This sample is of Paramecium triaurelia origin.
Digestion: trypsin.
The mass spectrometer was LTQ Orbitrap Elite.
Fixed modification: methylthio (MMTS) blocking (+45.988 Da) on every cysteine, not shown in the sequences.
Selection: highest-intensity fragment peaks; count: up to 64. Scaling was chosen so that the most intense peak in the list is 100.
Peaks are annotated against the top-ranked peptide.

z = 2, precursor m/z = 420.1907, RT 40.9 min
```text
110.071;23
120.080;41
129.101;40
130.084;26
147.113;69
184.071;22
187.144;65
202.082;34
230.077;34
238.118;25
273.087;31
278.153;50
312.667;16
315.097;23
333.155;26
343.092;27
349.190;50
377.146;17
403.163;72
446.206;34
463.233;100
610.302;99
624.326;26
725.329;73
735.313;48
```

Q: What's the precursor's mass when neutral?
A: Taking the proton mass 1.00728 off the m/z and then multiplying by 2 gives 838.367 Da.

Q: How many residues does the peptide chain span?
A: The peptide has 7 residues.

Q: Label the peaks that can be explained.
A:
| m/z | ion |
|---|---|
| 147.113 | y1 |
| 278.153 | y2 |
| 349.190 | y3 |
| 463.233 | y4 |
| 610.302 | y5 |
| 725.329 | y6 |
| 230.077 | b2 |
| 377.146 | b3 |
| 129.101 | y1-H2O |
| 446.206 | y4-NH3 |
| 202.082 | a2 |
| 333.155 | internal-FNA |
| 120.080 | imm F |

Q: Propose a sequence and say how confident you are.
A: NDFNAMK (prob. 99%)

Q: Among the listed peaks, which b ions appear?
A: b2 and b3.

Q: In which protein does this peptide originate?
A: Uncharacterized protein (POCTA_138.1.T0710179, A0A8S1VPL6, Paramecium octaurelia), residues 286 to 292; it is shared, with other genes numbering 4.

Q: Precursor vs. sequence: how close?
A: Compared with the calculated m/z (420.1894), the error amounts to +3.0 ppm.